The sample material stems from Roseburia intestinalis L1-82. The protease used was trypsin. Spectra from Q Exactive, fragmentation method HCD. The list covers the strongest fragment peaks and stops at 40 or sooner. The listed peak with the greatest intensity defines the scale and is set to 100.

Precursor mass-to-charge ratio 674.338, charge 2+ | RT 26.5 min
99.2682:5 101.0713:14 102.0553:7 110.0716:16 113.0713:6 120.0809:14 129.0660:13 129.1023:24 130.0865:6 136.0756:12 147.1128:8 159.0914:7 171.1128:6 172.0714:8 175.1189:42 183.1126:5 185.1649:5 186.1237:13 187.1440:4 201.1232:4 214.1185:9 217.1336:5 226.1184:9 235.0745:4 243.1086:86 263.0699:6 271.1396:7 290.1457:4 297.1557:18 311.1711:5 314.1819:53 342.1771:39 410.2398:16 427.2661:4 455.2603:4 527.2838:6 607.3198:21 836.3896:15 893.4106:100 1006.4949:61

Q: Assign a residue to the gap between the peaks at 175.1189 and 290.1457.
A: Gap: 115.0268 | Match: aspartate (D) | Residue mass: 115.0269

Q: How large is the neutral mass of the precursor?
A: It comes to 1346.661 Da, via (m/z − 1.00728) × 2.

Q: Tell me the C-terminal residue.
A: Arginine, written R.

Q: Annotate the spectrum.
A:
101.0713: a2
120.0809: immonium F
129.0660: b2
171.1128: int. IG
172.0714: int. GN
175.1189: y1
186.1237: int. NV-CO
214.1185: int. NV
243.1086: b3
271.1396: int. GNV
290.1457: y2
314.1819: a4
342.1771: b4
427.2661: a5
455.2603: b5
607.3198: y5
836.3896: y8
893.4106: y9
1006.4949: y10

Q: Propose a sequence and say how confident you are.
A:
* AGNVIGGGDFAVDR, 99%

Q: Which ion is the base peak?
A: At m/z 893.4106 the ion is y9, which denotes the last 9 residues (GGGDFAVDR), charge 1+.

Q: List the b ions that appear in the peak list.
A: b2, b3, b4 and b5.

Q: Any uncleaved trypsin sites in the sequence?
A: It has none.

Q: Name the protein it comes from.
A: CDP-glucose 4,6-dehydratase (rfbG, C7G9D2), residues 188 to 201.